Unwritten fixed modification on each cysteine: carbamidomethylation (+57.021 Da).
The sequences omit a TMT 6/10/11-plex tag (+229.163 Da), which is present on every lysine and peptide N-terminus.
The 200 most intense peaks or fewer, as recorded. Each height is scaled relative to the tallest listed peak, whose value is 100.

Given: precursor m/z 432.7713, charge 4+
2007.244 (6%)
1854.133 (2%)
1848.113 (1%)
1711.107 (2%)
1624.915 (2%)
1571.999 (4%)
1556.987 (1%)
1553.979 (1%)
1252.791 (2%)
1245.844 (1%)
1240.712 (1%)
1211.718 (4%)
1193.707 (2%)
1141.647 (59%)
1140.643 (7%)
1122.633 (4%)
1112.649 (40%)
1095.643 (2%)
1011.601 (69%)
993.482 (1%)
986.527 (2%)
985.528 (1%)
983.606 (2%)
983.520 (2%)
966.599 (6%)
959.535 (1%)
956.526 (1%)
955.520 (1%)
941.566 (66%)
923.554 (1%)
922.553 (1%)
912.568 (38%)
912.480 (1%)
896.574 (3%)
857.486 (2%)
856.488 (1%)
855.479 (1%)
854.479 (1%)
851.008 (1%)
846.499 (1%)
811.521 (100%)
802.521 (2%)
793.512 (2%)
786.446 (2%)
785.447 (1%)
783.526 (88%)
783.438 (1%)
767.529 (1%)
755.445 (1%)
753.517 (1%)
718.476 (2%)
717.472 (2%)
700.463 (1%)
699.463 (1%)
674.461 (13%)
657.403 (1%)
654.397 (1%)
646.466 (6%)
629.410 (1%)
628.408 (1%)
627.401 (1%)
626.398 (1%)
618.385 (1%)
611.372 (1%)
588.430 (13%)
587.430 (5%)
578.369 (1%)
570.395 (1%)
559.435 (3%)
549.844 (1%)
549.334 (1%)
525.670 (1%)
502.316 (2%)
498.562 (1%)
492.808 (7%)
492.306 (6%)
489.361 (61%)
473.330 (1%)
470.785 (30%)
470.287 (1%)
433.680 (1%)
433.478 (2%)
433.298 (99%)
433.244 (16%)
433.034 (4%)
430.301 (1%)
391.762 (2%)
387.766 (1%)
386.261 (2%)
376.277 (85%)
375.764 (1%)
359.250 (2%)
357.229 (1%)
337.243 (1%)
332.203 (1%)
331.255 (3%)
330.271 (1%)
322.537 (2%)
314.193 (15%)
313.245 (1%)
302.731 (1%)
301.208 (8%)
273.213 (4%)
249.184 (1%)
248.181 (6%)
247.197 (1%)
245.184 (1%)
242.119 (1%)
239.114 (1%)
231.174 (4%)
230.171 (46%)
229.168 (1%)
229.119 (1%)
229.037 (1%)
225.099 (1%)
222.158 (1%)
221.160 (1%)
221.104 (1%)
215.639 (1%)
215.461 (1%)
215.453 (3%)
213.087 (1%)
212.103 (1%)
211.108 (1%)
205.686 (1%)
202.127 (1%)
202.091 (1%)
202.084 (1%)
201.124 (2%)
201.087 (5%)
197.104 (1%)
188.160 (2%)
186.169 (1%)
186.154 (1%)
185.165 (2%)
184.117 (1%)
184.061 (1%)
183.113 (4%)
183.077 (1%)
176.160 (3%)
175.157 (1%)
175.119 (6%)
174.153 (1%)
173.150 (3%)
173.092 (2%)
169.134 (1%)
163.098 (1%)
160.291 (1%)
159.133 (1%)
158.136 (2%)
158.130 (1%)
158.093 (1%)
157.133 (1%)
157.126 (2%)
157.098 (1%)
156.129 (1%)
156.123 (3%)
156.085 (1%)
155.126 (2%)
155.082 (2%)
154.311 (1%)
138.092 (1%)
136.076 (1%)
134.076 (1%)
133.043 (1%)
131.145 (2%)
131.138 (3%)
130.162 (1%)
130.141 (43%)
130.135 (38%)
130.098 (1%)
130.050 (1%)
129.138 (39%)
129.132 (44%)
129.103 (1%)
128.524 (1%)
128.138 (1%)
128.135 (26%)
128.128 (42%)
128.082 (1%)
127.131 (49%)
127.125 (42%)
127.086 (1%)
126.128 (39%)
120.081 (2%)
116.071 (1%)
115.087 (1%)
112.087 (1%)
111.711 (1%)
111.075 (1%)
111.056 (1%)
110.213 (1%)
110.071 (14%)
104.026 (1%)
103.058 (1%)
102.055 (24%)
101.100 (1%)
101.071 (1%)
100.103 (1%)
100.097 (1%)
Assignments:
376.28,y1
489.36,y2
245.18,y2 2+
588.43,y3
717.47,y4
1141.65,y8
587.43,b1
674.46,b2
811.52,b3
470.79,b4 2+
314.19,b4 3+
1011.60,b5
1140.64,b6
359.25,y1-NH3
699.46,y4-H2O
793.51,b3-H2O
922.55,b4-H2O
1122.63,b6-H2O
559.44,a1
646.47,a2
783.53,a3
983.61,a5
1112.65,a6
173.09,internal-EA-CO
183.08,internal-EA-H2O
197.10,internal-SH-CO
201.09,internal-EA
201.12,internal-EV-CO
211.11,internal-EV-H2O
225.10,internal-SH
229.12,internal-EV
102.06,immonium E
110.07,immonium H
230.17,tag ion
126.13,tag reporter
127.13,tag reporter
127.13,tag reporter
128.13,tag reporter
128.14,tag reporter
128.14,tag reporter
129.13,tag reporter
129.14,tag reporter
130.14,tag reporter
130.14,tag reporter
131.14,tag reporter
131.15,tag reporter
103.06,immonium E isotope
111.08,immonium H isotope
202.09,internal-EA isotope
231.17,tag ion isotope
923.55,b4-H2O isotope
Ranked matches:
1) KSHEAEVLK	0.99
Formula: C69[13C]12H137N16[15N]3O21
Monoisotopic mass: 1727.0550 Da
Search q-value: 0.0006
From protein: Stathmin (STMN1, P16949)
Position in protein: 62-70
Taxon: Homo sapiens
Residues whose order the peaks leave open: none

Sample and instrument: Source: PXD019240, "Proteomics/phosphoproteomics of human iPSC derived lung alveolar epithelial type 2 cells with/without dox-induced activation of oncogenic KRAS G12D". Biological source: Homo sapiens. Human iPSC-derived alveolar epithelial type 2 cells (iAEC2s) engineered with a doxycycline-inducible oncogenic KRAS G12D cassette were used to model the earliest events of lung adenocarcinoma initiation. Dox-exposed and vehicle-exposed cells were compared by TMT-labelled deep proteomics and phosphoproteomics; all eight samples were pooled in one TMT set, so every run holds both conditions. The sample: strain: iPSC line with NKX2-1 GFP and SFTPC tdTomato reporters; material: iPSC-derived alveolar epithelial type 2 cells; genotype: doxycycline-inducible KRAS G12D in AAVS1; extract: whole proteome; tmt mix: doxycycline vs vehicle. The peptides come from proteins digested with trypsin. The measurements were made on Q Exactive HF-X. Peaks come from MaxQuant's processed lists, in which most multiply charged fragments are given as 1+.